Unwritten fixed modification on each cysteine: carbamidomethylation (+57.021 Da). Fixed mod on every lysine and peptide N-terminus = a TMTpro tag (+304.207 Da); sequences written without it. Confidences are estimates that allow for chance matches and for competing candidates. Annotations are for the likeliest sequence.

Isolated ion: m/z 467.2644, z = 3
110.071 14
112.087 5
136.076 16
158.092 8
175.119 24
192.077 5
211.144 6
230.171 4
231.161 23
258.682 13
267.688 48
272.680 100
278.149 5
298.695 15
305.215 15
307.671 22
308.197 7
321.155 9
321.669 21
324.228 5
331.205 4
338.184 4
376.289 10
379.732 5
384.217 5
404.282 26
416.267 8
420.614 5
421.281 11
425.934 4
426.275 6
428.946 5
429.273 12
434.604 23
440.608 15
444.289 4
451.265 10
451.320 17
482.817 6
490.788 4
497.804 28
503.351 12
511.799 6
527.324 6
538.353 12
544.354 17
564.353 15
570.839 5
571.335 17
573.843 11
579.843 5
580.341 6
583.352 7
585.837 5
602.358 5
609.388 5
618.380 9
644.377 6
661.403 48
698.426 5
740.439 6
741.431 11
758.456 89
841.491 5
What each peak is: imm. R-NH3 = 112.087, imm. Y = 136.076, y1-NH3 = 158.092, y1 = 175.119, int. PL = 211.144, b1++ = 231.161, b2-H3PO4++ = 272.680, cleaved tag = 305.215, int. PPL = 308.197, y2-NH3 = 321.155, b2++ = 321.669, int. PLL = 324.228, y5++ = 331.205, y2 = 338.184, y6++ = 379.732, int. PPLL = 421.281, b5-H3PO4++ = 426.275, prec-H3PO4+++ = 434.604, y3 = 451.265, b6-H3PO4++ = 482.817, b2-H3PO4 = 544.354, y4 = 564.353, y5-NH3 = 644.377, y5 = 661.403, y6-NH3 = 741.431, y6 = 758.456, y7-H3PO4 = 841.491
Ranked matches:
1. RT(ph)PPLLYR (0.99)
Theoretical neutral mass: 1398.7709 Da | Explained intensity: 56% | Bond coverage: 7 of 7 | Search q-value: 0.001 | Protein's organism: Homo sapiens | Measured neutral mass: 1398.771 Da | Termini: one end was not made by the enzyme | Residues whose order the peaks leave open: none

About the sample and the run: The sample is from Homo sapiens. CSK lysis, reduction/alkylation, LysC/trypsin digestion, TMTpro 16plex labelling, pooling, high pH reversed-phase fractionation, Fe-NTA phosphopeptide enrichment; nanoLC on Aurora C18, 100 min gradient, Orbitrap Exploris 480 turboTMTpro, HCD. The enzyme used for digestion was trypsin. Instrument: Orbitrap Exploris 480 (fragmentation by HCD).